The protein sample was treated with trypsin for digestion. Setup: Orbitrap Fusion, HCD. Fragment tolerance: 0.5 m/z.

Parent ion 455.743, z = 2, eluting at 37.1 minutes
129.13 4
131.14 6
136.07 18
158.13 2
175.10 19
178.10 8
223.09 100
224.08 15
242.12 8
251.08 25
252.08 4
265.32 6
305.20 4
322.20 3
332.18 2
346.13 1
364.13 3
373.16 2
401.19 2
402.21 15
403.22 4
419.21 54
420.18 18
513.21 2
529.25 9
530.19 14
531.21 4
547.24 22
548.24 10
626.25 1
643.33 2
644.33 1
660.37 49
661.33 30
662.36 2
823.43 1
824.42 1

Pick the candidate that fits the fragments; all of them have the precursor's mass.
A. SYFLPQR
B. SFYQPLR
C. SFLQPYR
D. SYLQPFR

Candidate D.

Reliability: 99%
Fragment ions: 136.07 -> immonium Y; 158.13 -> y1-NH3; 175.10 -> y1; 223.09 -> a2; 251.08 -> b2; 305.20 -> y2-NH3; 322.20 -> y2; 346.13 -> b3-H2O; 364.13 -> b3; 401.19 -> y3-H2O; 402.21 -> y3-NH3; 403.22 -> y3-NH3 13C; 419.21 -> y3; 420.18 -> y3 13C; 529.25 -> y4-H2O; 530.19 -> y4-NH3; 531.21 -> y4-NH3 13C; 547.24 -> y4; 548.24 -> y4 13C; 643.33 -> y5-NH3; 660.37 -> y5; 823.43 -> y6